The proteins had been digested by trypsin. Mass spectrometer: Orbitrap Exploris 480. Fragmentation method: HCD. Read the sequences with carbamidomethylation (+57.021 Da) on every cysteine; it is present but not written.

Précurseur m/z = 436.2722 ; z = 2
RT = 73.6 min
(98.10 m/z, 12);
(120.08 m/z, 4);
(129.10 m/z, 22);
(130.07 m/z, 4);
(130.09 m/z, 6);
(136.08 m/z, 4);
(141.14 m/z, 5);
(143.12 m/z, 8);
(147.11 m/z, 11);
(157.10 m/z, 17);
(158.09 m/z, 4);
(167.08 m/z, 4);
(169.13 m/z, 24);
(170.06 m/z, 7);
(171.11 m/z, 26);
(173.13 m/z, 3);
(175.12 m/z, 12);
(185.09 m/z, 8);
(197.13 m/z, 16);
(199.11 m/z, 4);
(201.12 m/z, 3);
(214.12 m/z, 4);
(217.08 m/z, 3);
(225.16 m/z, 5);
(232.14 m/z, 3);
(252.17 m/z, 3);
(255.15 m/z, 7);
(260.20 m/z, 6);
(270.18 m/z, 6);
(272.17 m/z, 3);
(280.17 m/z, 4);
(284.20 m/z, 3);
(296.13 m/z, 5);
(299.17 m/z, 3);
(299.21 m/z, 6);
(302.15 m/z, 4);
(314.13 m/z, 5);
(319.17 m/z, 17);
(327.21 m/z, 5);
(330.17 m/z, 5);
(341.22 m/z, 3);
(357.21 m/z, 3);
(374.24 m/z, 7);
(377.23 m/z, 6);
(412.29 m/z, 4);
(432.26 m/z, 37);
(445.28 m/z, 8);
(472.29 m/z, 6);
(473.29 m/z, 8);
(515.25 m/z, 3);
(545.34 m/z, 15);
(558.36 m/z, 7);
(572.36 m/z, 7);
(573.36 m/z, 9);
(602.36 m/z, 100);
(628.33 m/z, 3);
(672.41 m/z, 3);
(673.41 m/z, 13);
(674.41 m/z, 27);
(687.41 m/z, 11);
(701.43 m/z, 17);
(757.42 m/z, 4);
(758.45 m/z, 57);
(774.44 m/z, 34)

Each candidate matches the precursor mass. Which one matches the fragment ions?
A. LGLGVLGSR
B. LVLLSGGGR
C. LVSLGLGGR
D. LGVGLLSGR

D - LGVGLLSGR.

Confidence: 99%
Labelled peaks:
- 129.10: internal GV-CO
- 143.12: a2
- 157.10: internal GV
- 158.09: y1-NH3
- 171.11: b2
- 173.13: internal LS-CO
- 175.12: y1
- 201.12: internal LS
- 214.12: internal GVG
- 232.14: y2
- 252.17: b3-H2O
- 270.18: b3
- 284.20: internal GLL
- 299.21: a4
- 302.15: y3-NH3
- 319.17: y3
- 327.21: b4
- 432.26: y4
- 545.34: y5
- 602.36: y6
- 701.43: y7
- 758.45: y8